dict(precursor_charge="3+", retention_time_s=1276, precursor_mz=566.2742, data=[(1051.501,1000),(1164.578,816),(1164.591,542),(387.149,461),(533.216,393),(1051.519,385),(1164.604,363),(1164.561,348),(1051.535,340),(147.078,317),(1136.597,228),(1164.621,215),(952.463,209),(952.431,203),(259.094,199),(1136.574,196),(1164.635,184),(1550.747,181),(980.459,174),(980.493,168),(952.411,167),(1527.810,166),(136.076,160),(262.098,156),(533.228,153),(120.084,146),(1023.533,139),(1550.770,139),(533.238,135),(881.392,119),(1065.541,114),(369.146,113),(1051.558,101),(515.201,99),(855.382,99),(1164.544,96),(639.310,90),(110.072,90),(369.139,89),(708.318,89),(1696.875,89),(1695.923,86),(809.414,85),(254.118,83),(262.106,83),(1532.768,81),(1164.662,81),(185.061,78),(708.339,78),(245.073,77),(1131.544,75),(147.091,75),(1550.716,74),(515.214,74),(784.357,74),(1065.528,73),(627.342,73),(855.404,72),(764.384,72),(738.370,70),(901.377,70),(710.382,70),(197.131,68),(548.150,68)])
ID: VPFWAHAGNAIPSSDQ, 99%
PTMs: none; Calculated monoisotopic mass: 1695.8005 Da; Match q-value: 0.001; Organism: Homo sapiens; Neutral mass: 1695.801 Da
Assigned peaks: 110.07 is immonium H, 120.08 is immonium F, 147.08 is y1, 197.13 is b2, 245.07 is y2-NH3, 262.11 is y2, 515.21 is y5-H2O, 533.22 is y5, 639.31 is int. PFWAH, 710.38 is a6, 738.37 is b6, 809.41 is b7, 980.46 is b9, 1051.52 is b10, 1164.59 is b11, 1550.75 is b15

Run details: Sample species: Homo sapiens. Conditions of this sample: run type: fraction series; strain: IHW09090; material: HLA-homozygous B lymphoblastoid cells; medium: RPMI with 15% fetal bovine serum and sodium pyruvate; extract: HLA-DQ-bound peptides (SPVL3 antibody affinity eluate); fraction: RP-HPLC fraction 23. These are peptides measured without any protease digest. Note that the instrument was TripleTOF 5600.